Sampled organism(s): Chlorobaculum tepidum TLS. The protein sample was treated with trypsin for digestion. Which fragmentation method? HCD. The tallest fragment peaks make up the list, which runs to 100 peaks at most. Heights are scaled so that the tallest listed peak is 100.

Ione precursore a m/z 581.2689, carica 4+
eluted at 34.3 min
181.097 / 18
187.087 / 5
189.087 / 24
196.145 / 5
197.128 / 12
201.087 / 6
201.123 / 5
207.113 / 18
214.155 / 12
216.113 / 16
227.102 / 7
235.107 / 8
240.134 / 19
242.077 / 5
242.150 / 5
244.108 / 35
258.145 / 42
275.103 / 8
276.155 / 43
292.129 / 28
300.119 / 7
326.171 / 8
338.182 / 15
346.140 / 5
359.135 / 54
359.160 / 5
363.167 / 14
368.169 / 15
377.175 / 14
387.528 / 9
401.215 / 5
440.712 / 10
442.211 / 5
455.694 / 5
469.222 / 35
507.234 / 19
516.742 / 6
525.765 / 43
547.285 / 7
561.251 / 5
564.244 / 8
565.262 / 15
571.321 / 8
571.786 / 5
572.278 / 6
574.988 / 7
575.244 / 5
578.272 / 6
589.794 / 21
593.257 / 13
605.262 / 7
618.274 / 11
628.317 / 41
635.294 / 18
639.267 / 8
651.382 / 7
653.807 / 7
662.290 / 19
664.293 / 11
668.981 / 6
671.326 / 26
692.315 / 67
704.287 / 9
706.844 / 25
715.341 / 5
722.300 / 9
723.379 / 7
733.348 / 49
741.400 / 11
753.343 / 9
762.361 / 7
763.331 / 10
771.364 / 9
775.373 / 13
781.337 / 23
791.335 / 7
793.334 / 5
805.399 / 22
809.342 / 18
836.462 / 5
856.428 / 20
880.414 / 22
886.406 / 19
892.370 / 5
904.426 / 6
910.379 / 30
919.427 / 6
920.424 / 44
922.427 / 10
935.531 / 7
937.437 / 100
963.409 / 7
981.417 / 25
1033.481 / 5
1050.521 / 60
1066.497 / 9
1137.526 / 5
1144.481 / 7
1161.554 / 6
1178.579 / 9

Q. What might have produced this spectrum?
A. STEKDGYEAYQLGFGERDEK
Estimated probability: 99%

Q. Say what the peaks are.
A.
276.155	y_2
547.285	y_4
733.348	y_6
880.414	y_7
440.712	y_7 2+
937.437	y_8
469.222	y_8 2+
1050.521	y_9
525.765	y_9 2+
1178.579	y_10
589.794	y_10 2+
671.326	y_11 2+
706.844	y_12 2+
771.364	y_13 2+
668.981	y_17 3+
189.087	b_2
561.251	b_5
618.274	b_6
781.337	b_7
910.379	b_8
455.694	b_8 2+
981.417	b_9
1144.481	b_10
258.145	y_2-H2O
715.341	y_6-H2O
919.427	y_8-H2O
1161.554	y_10-NH3
762.361	y_13-H2O 2+
300.119	b_3-H2O
763.331	b_7-H2O
892.370	b_8-H2O
963.409	b_9-H2O
753.343	a_7
201.087	int EA
207.113	int AY-CO
214.155	int QL-CO
235.107	int AY
242.150	int QL
292.129	int YQ
363.167	int AYQ
Looks chimeric with: GWDLGGAGAGM[Oxidation]R/2 at m/z 582.27, with b_2 244.108, b_3 359.135, y_5 507.234, y_6 578.272, y_7 635.294, y_8 692.315, y_9 805.399, y_10 920.424